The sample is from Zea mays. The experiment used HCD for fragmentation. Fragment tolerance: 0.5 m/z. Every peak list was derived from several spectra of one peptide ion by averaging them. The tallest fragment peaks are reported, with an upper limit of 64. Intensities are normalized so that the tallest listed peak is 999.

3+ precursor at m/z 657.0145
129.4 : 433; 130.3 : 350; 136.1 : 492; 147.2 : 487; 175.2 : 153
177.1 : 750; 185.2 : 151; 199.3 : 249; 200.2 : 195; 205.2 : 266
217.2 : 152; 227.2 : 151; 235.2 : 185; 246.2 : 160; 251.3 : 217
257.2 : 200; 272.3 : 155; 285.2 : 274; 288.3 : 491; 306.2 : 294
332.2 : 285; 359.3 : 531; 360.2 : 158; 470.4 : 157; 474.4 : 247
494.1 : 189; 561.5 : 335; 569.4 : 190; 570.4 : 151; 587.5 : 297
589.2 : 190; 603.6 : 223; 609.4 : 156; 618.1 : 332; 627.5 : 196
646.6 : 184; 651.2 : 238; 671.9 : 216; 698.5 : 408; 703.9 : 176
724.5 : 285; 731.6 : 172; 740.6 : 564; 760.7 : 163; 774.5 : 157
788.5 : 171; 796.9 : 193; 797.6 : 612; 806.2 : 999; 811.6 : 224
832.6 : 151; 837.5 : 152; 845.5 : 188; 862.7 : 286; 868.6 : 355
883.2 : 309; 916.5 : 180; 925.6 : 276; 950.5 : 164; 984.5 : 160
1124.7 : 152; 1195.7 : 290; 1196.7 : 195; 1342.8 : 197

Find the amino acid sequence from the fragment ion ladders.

Precursor m/z 657.0145, charge 3+, neutral mass 1968.022 Da.

Start at 19.018 (water plus a proton) and follow the y series from the C-terminus:
y1 147.2: +128.2 = K/Q
y2 246.2: +99.0 = V
y3 359.3: +113.1 = L/I
y4 474.4: +115.1 = D
y5 587.5: +113.1 = L/I
y6 724.5: +137.0 = H
y7 811.6: +87.1 = S
y8 925.6: +114.0 = N
y10 1124.7: +199.1 = a gap consistent with A + K/Q
y11 1195.7: +71.0 = A
y12 1342.8: +147.1 = F
The gap from the last y ion to the whole peptide (MH+) is 626.2, which corresponds to a gap, not read here

Series: b; read from: N-terminus; start: a proton (1.007):
b2 205.2: +204.2 = a gap consistent with C + T, or F + G, or G + M(+15.99)
b3 306.2: +101.0 = T
b ion 627.5: +321.3 = a gap, not read here
b ion 774.5: +147.0 = F
b ion 845.5: +71.0 = A
b ion 916.5: +71.0 = A

Between the cleavages of b 916.5 and y 925.6, by the precursor mass: 127.9 = K/Q

Partial sequence: {204.2}T{321.3}FAA(K/Q)NSHLDLV(K/Q). L is written for L/I.

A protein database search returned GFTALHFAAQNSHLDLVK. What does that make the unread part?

GF accounts for the 204.2 gap (calc. 204.090).
ALH accounts for the 321.3 gap (calc. 321.180).
Peptide mass: 1968.022 Da (calculated).

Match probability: 0.99
Fragment assignments:
147.2 y1
177.1 a2
205.2 b2
246.2 y2
288.3 b3-H2O
306.2 b3
359.3 y3
360.2 y3 iso1
474.4 y4
569.4 y5-H2O
587.5 y5
609.4 b6-H2O
627.5 b6
651.2 prec-H2O 3+
671.9 y12 2+
724.5 y6
731.6 y13-H2O 2+
740.6 y13 2+
774.5 b7
796.9 y14 2+ or b15-H2O 2+
806.2 b15 2+
811.6 y7
832.6 y15 2+
845.5 b8
862.7 b16 2+
883.2 y16 2+
916.5 b9
925.6 y8
1124.7 y10
1195.7 y11
1196.7 y11 iso1
1342.8 y12